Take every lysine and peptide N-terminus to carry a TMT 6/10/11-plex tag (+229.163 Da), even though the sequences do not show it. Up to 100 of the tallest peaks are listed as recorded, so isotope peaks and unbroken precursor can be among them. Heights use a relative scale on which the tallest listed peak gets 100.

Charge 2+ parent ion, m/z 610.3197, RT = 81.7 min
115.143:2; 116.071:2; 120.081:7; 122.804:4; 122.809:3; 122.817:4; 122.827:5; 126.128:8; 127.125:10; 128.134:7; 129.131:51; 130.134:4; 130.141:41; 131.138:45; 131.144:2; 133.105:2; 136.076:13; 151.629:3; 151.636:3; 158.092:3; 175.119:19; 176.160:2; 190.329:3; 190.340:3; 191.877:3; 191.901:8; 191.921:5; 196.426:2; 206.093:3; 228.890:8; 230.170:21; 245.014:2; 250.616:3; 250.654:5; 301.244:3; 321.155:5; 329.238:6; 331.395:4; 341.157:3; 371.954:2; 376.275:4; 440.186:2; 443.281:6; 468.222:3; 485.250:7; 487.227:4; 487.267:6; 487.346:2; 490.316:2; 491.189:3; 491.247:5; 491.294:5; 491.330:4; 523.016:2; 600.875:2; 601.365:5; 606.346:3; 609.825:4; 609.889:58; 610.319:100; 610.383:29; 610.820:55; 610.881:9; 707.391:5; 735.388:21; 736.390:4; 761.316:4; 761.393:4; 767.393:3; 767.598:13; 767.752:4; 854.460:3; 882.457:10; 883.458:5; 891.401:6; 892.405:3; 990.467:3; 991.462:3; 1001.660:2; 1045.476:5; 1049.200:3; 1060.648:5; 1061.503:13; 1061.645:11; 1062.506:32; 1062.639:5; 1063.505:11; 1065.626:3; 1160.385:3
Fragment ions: 175.119 y(1) +R, 485.250 y(3) +FY, 891.401 y(6) +NYE, 329.238 b(1) +V, 443.281 b(2) +N, 606.346 b(3) +Y, 735.388 b(4) +E, 882.457 b(5) +F, 158.092 y(1)-NH3, 321.155 y(2)-NH3, 468.222 y(3)-NH3, 301.244 a(1), 707.391 a(4), 854.460 a(5), 610.319 prec++, 120.081 immonium F, 136.076 immonium Y, 230.170 tag ion, 126.128 tag reporter, 127.125 tag reporter, 128.134 tag reporter, 129.131 tag reporter, 130.134 tag reporter, 130.141 tag reporter, 131.138 tag reporter, 131.144 tag reporter, 610.820 prec++ isotope, 736.390 b(4) isotope, 883.458 b(5) isotope, 892.405 y(6) isotope
Best candidate: VNYEFYR
Assignment confidence: 99%
Formula: C55[13C]4H83N12[15N]O15 | Precursor mass error: +1.0 ppm | Cleavages seen: 6 of 6 | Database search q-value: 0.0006 | Protein match: DNA mismatch repair protein MutL (mutL, A0AAP8LVP6) | Organism: Lacticaseibacillus rhamnosus | Precursor neutral mass: 1218.625 Da | Order not fixed by the main ion series: none

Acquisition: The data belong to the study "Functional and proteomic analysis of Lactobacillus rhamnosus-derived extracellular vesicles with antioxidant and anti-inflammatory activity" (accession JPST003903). Taxon: Lacticaseibacillus rhamnosus. Sample conditions: strain: BS-Pro-8 (KCTC 15876BP); material: bacterial vesicles (extracellular vesicles and cell-derived vesicles, pooled); method: TMT 6-plex, nano-LC C18, Orbitrap Exploris 480; tmt channels: extracellular vesicles and cell-derived vesicles. The sample was digested using trypsin. Peptides were fragmented with HCD.